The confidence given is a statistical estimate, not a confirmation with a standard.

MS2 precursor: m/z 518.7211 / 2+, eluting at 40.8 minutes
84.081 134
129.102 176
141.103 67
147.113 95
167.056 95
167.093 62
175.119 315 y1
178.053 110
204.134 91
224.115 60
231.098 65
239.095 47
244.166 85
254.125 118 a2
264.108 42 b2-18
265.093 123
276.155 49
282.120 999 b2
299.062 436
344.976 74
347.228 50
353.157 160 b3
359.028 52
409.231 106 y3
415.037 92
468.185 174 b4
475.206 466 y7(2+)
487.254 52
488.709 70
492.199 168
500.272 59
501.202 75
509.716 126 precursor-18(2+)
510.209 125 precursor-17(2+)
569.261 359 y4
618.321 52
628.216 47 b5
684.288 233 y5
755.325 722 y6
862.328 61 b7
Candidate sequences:
#1 SH[+57.0215]ADC[+57.0215]PHR: medium
#2 [+57.0215]-SHADC[+57.0215]PHR: very low
Precursor neutral mass: 1035.428 Da

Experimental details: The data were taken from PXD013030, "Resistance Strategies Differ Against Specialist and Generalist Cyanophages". Conditions of this sample: organism: Synechococcus; treatment: cyanophage infection. The sample was digested using trypsin. Precursors were fragmented using HCD; instrument: Q Exactive.